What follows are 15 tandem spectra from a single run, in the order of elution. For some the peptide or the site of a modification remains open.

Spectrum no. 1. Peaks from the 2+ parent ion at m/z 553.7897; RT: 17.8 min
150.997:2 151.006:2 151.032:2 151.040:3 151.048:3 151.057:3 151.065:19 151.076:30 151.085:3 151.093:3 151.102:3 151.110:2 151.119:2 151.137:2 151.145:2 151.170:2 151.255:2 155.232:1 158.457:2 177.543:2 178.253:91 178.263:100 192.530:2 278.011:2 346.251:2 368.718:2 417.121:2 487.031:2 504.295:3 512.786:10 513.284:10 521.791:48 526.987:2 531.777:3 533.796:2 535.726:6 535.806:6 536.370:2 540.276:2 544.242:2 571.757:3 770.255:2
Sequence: unidentified
Observed mass: 1105.565 Da

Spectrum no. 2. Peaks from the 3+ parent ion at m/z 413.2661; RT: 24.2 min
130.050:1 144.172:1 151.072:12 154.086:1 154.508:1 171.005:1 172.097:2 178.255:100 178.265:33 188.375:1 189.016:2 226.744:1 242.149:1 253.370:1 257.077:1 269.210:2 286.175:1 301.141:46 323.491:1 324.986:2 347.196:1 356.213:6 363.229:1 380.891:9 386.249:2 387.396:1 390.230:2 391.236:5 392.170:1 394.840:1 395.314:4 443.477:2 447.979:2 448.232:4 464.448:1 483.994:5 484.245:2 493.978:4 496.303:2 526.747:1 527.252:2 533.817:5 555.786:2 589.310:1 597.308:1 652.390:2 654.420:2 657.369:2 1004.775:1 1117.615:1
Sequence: none found
Observed mass: 1236.776 Da

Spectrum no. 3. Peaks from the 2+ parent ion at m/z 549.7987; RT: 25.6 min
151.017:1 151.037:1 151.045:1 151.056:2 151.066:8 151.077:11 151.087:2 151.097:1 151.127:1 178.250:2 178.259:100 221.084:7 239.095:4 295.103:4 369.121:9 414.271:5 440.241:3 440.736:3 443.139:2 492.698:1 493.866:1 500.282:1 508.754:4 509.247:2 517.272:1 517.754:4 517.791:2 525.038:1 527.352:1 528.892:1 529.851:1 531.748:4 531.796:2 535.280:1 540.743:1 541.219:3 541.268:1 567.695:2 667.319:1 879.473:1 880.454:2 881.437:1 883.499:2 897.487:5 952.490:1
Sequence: SQNQNLPVAK (75%)
Observed mass: 1097.583 Da
Labelled peaks: 414.271 is y4, 527.352 is y5, 667.319 is b6-H2O, 881.437 is b8, 883.499 is y8, 952.490 is b9

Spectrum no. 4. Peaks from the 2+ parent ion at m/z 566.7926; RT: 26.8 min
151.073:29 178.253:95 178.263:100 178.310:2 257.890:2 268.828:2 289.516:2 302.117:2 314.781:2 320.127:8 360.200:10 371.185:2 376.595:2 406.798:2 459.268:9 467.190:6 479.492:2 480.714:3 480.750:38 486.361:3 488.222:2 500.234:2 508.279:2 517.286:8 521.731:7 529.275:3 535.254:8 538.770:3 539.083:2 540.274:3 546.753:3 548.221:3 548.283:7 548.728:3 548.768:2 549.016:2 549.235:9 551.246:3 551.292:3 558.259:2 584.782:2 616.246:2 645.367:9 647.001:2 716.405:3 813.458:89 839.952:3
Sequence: ATM[+15.9949]PASVVGQR (99%)
Cleavages seen: 6 of 10; Observed mass: 1131.571 Da
Labelled peaks: 302.117 is b3-H2O, 320.127 is b3, 360.200 is y3, 459.268 is y4, 480.750 is y9^2, 488.222 is b5, 645.367 is y6, 716.405 is y7, 813.458 is y8

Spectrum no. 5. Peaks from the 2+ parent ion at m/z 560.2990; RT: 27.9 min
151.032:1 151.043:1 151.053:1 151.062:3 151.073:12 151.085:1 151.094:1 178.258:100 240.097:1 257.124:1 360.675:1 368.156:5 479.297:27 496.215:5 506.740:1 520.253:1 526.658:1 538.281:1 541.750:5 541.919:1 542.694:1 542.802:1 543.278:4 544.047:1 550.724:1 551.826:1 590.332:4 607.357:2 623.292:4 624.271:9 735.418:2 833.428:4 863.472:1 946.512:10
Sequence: QQQQQPLLH (98%)
Cleavages seen: 4 of 8; Observed mass: 1118.583 Da
Labelled peaks: 240.097 is b2-NH3, 257.124 is b2, 368.156 is b3-NH3, 479.297 is y4, 496.215 is b4-NH3, 590.332 is y5-NH3, 607.357 is y5, 623.292 is b5-H2O, 624.271 is b5-NH3, 735.418 is y6, 833.428 is b7-H2O, 863.472 is y7, 946.512 is b8-H2O

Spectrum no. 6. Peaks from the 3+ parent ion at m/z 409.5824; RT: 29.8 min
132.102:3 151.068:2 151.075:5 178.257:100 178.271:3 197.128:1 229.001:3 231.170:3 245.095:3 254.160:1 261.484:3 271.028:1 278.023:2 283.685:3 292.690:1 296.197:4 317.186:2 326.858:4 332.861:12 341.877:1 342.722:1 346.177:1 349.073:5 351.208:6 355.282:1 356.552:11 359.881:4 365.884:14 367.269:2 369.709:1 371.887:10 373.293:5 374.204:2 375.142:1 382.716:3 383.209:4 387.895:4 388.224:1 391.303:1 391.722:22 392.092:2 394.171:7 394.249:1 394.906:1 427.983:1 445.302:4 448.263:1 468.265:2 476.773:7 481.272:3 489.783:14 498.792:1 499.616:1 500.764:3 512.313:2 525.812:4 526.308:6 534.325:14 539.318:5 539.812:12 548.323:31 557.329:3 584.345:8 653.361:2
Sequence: RPRRTDLTVL (90%)
Cleavages seen: 6 of 9; Observed mass: 1225.725 Da
Labelled peaks: 132.102 is y1, 231.170 is y2, 254.160 is b2, 283.685 is b4^2, 382.716 is b6-H2O^2, 383.209 is b6-NH3^2, 391.722 is b6^2, 445.302 is y4, 448.263 is b7^2, 489.783 is b8-H2O^2, 498.792 is b8^2, 539.318 is b9-H2O^2, 539.812 is b9-NH3^2, 548.323 is b9^2

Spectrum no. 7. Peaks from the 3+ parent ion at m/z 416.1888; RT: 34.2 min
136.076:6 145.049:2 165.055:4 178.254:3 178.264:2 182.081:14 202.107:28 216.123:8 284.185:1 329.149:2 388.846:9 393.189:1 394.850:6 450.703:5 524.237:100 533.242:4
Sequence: ETERRMDFY (90%)
Cleavages seen: 2 of 8; Observed mass: 1245.545 Da
Labelled peaks: 136.076 is imm(Y), 182.081 is y1, 329.149 is y2, 393.189 is b6-H2O^2, 450.703 is b7-H2O^2, 524.237 is b8-H2O^2, 533.242 is b8^2

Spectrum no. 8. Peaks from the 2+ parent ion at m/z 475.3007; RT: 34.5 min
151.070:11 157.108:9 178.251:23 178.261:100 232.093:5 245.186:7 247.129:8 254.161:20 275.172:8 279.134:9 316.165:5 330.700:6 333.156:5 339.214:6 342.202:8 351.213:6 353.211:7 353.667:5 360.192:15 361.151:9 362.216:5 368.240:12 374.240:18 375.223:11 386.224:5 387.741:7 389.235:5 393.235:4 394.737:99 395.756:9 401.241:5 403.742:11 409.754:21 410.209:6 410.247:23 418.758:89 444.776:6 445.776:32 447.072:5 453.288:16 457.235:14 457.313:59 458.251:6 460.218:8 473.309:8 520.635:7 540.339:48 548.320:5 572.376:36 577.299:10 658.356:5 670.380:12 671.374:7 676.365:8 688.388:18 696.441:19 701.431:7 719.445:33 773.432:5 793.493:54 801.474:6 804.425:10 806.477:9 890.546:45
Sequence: RPRPPTLL (90%)
Cleavages seen: 5 of 7; Observed mass: 948.587 Da
Labelled peaks: 245.186 is y2, 254.161 is b2, 353.211 is b6^2, 393.235 is b3-NH3, 401.241 is b7-NH3^2, 409.754 is b7^2, 540.339 is y5, 688.388 is b6-NH3, 696.441 is y6, 793.493 is y7, 801.474 is b7-NH3

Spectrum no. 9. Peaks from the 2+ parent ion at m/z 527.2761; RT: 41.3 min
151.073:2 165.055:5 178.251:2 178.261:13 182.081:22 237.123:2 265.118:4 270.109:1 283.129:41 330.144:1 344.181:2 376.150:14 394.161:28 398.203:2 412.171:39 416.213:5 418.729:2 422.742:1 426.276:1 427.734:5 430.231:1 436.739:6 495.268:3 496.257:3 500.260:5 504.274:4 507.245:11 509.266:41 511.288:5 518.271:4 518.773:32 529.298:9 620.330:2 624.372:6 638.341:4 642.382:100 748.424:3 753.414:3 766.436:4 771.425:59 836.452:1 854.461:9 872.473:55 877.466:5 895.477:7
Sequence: GTEKLIETY (99%)
Cleavages seen: 7 of 8; Observed mass: 1052.538 Da
Labelled peaks: 182.081 is y1, 265.118 is y2-H2O, 270.109 is b3-H2O, 283.129 is y2, 344.181 is internal IET, 394.161 is y3-H2O, 398.203 is b4-H2O, 412.171 is y3, 416.213 is b4, 427.734 is b8-H2O^2, 436.739 is b8^2, 507.245 is y4-H2O, 511.288 is b5-H2O, 518.271 is precursor-H2O^2, 529.298 is b5, 620.330 is y5-H2O, 624.372 is b6-H2O, 638.341 is y5, 642.382 is b6, 748.424 is y6-H2O, 753.414 is b7-H2O, 766.436 is y6, 771.425 is b7, 854.461 is b8-H2O, 872.473 is b8, 877.466 is y7-H2O, 895.477 is y7

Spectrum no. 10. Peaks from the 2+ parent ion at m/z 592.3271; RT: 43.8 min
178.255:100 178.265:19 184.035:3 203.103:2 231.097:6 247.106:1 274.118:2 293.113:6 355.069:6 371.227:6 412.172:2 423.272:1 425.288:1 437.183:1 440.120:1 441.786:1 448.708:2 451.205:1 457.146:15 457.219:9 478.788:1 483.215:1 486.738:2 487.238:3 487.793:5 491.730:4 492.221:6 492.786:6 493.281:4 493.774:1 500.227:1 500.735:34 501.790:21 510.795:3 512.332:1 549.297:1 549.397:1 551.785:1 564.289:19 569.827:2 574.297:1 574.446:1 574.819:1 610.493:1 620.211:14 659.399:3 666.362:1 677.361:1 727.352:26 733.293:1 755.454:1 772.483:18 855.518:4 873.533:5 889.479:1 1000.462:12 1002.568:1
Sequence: KRLNFITEY (99%)
Cleavages seen: 5 of 8; Observed mass: 1182.640 Da
Labelled peaks: 293.113 is y2-H2O, 412.172 is y3, 492.786 is b8-H2O^2, 493.281 is b8-NH3^2, 501.790 is b8^2, 512.332 is b4, 659.399 is b5, 755.454 is b6-NH3, 772.483 is b6, 855.518 is b7-H2O, 873.533 is b7, 1002.568 is b8

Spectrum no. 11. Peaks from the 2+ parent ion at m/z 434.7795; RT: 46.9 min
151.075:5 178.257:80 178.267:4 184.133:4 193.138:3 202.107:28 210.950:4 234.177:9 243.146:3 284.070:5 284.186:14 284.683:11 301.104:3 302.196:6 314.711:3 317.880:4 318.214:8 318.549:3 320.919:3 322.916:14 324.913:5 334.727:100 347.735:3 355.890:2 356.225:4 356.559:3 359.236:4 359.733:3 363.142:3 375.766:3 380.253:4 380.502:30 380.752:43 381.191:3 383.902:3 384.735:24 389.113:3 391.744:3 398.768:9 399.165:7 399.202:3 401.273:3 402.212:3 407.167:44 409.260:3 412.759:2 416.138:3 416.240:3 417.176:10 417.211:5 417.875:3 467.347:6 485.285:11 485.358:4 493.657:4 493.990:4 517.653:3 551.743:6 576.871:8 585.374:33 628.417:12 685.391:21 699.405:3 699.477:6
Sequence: no confident match
Observed mass: 867.544 Da

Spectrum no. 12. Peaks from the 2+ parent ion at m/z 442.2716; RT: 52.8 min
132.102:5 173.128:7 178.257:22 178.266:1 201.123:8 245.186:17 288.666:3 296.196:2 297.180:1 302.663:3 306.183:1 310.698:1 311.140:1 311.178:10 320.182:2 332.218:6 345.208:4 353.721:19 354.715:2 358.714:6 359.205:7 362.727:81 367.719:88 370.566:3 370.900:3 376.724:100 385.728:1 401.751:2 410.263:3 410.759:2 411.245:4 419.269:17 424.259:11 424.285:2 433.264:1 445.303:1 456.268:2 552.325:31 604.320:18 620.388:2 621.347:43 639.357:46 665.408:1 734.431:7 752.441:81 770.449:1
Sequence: GPRGALSLL (75%); else RPGQLSLL (15%)
The fragments do not clearly separate these candidates.
Observed mass: 882.529 Da
Labelled peaks (first sequence): 132.102 is y1, 173.128 is internal LS-CO, 201.123 is internal LS, 245.186 is y2, 320.182 is b7^2, 332.218 is y3, 367.719 is b8-H2O^2, 376.724 is b8^2, 433.264 is precursor-H2O^2, 445.303 is y4, 552.325 is b6, 621.347 is b7-H2O, 639.357 is b7, 734.431 is b8-H2O, 752.441 is b8

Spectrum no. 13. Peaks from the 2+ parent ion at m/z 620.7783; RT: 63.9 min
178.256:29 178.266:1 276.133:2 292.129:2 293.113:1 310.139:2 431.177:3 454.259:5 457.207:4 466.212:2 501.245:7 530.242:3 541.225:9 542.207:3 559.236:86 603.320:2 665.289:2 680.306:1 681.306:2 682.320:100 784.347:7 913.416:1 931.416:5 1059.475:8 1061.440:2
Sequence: QSDDLPQFQY (90%)
Cleavages seen: 4 of 9; Observed mass: 1239.542 Da
Labelled peaks: 276.133 is internal QF, 292.129 is y2-H2O, 293.113 is y2-NH3, 310.139 is y2, 431.177 is internal SDDL, 457.207 is y3, 501.245 is internal PQFQ, 541.225 is b5-H2O, 542.207 is b5-NH3, 559.236 is b5, 665.289 is y5-NH3, 682.320 is y5, 784.347 is b7, 931.416 is b8, 1059.475 is b9

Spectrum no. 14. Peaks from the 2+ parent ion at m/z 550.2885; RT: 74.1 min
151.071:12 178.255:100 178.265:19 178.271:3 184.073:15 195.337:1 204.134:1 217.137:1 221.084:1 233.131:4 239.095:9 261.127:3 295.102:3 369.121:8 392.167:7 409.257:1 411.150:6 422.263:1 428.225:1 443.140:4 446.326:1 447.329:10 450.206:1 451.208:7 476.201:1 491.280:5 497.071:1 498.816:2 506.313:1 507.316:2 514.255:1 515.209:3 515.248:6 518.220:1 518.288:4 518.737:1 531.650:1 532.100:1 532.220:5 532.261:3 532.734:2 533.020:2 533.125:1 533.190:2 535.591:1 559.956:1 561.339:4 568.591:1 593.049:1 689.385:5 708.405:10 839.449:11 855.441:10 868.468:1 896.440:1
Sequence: M[+15.9949]IMFPLFGK (65%); else MIM[+15.9949]FPLFGK (25%)
These differ only in where the modification sits.
Observed mass: 1098.562 Da
Labelled peaks (first sequence): 204.134 is y2, 233.131 is a2, 261.127 is b2, 392.167 is b3, 518.288 is precursor-CH4SO^2, 561.339 is y5, 708.405 is y6, 839.449 is y7, 896.440 is b7

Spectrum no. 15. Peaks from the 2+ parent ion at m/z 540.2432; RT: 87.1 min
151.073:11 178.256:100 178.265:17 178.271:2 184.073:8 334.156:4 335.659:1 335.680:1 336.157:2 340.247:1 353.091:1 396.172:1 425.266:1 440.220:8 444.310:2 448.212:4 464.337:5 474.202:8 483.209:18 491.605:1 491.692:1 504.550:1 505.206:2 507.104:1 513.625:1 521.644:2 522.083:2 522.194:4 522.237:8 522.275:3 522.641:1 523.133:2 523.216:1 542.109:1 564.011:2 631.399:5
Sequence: no confident match
Observed mass: 1078.472 Da

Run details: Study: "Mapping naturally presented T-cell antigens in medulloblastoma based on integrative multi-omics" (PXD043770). Organism: Homo sapiens. Conditions of this sample: material: brain tumor tissue; clinical group: medulloblastoma; extract: HLA class I immunoprecipitation (W6/32). The peptides went into the measurement without being digested by a protease. The peptide ions were fragmented by CID; the mass spectrometer was Orbitrap Fusion Lumos.